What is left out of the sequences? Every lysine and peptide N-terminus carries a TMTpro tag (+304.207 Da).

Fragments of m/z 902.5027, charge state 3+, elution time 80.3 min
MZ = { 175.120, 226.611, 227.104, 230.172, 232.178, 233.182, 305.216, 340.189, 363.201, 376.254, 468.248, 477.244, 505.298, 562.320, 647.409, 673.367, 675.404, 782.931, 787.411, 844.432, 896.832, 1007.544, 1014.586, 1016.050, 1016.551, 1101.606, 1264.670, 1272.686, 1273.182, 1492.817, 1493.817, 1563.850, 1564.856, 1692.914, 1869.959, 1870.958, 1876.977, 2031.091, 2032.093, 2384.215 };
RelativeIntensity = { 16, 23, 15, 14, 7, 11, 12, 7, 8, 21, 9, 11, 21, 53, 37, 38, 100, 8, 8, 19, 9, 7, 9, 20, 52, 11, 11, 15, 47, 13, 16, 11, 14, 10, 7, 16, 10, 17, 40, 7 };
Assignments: y1 175.12; y3 363.20; y4 477.24; y6 673.37; y7 787.41; y8 844.43; y11 1492.82; y12 1563.85; y16 2031.09; y16(2+) 1016.05; b1 376.25; b2 505.30; b3 562.32; b4 675.40; b7 1014.59; y16-NH3(2+) 1007.54; a4 647.41; precursor-NH3(3+) 896.83; int(PE) 227.10; int(IPE) 340.19; int(PELQ) 468.25; tag ion 305.22; y11 13C 1493.82; y12 13C 1564.86; y16 13C 2032.09
Suggested sequence: AEGIPELQASEKGNPVNSTR 0.99
Modified residues: only the fixed ones
Calculated mass: 2704.4641 Da
Matched intensity: 68%
Protein: G protein-regulated inducer of neurite outgrowth 1 (Gprin1, Q3UNH4)
Residues: 531-550
Species: Mus musculus
Observed mass: 2704.486 Da

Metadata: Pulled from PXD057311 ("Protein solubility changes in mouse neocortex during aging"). Taxon: Mus musculus. Conditions of this sample: run type: fraction series; material: neocortex; fraction: basic pH fraction 64. The proteins were cleaved with trypsin. Spectra from Orbitrap Exploris 480, fragmentation method HCD.